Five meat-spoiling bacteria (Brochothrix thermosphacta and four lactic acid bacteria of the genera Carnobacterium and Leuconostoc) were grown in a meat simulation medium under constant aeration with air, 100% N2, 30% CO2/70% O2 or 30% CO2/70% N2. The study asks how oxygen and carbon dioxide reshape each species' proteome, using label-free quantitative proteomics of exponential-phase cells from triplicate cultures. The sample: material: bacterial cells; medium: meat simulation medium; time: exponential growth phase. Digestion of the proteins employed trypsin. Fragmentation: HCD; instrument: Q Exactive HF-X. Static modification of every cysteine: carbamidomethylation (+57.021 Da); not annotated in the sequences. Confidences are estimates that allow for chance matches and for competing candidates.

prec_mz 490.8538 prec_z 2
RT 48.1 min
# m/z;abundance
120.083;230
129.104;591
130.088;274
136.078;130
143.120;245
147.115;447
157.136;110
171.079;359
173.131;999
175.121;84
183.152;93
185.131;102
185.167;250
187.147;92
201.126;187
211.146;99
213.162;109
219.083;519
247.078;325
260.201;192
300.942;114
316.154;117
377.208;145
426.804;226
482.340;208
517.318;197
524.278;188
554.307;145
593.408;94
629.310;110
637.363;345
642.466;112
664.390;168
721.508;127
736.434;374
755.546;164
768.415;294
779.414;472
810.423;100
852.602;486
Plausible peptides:
1. KPLLVGILK, probability 99%
PTMs: none | Formula: C48H89N11O10 | Precursor mass error: +13.9 ppm | From protein: Hypoxanthine phosphoribosyltransferase (hpt, A0AAW9K9H2) | Position in protein: 35-43 | Order not fixed by the main ion series: L4-I7
Ion assignments: y1-18 = 129.104, y8 = 852.602, y1 = 147.115, y1-17 = 130.088, y8^2 = 426.804, parent-17^2 = 482.340, y2 = 260.201, y7 = 755.546, b7 = 721.508, y6 = 642.466, internal-PLLVGI = 593.408
Probable second peptide in the scan: DMVIFTEK (2+, m/z 491.76): b2 = 247.078, y3 = 377.208, y4 = 524.278, y5 = 637.363, y6 = 736.434